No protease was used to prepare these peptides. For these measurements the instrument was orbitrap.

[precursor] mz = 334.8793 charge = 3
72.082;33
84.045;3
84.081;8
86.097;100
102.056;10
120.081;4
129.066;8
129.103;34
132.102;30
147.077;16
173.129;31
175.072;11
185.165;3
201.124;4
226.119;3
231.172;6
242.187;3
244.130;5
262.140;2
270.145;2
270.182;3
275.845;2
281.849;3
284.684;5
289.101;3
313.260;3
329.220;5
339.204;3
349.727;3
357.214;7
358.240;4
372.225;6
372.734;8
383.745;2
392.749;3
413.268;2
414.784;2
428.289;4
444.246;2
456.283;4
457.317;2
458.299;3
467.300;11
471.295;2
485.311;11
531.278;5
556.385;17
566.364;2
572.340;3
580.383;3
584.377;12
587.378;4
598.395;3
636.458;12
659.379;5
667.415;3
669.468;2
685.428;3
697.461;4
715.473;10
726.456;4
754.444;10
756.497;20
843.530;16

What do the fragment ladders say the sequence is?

For the precursor at m/z 334.8793 in charge state 3+, the neutral mass is 1001.616 Da.

y ions read from the C-terminal end; the starting point is water plus a proton (19.018):
y1 132.102: +113.084 = L/I
y2 231.172: +99.070 = V
y(n) 587.378: +356.206 = a gap that this step does not resolve
y(n) 715.473: +128.095 = K
Last y ion to whole peptide (MH+): 287.15 = a gap consistent with M + R

Start at 1.007 (a proton) and follow the b series from the N-terminus:
b2 175.072: +174.065 = a gap consistent with A + C, or S + S
b(n) 531.278: +356.206 = a gap that this step does not resolve
b(n) 659.379: +128.101 = K
From the final b ion to the whole peptide (MH+ minus water): 325.23 = a gap that this step does not resolve

Between the cleavages of b 175.072 and y 715.473, by the precursor mass: 113.09 = L/I
Between the cleavages of b 531.278 and y 587.378, by the precursor mass: 115.03 = D
Between the cleavages of b 659.379 and y 231.172, by the precursor mass: 113.08 = L/I

Putting the steps together: [174.065 Da]LKDKLVL. This is not a full sequence. Mass does not tell L from I, so L stands for either.

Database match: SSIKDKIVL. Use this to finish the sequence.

SS accounts for the 174.065 gap (calc. 174.064).
Total: 1001.612 Da calculated, 1001.616 Da from the precursor.

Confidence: 99%
Assignments:
86.10  imm. L/I
72.08  imm. V
173.13  int SI-CO
132.10  y1
147.08  a2
175.07  b2
485.31  int IKDK
754.44  b7-H2O
715.47  y6
84.08  imm. K-NH3
357.21  int IKD
231.17  y2
372.23  int KDK
244.13  int KD
659.38  b6
531.28  b5
329.22  int SIK
697.46  y6-H2O
587.38  y5
456.28  int DKIV
358.24  y6++
201.12  int SI
242.19  int IK
458.30  y8++
349.73  y6-NH3++
444.25  int SIKD
414.78  y7++
270.15  b3-H2O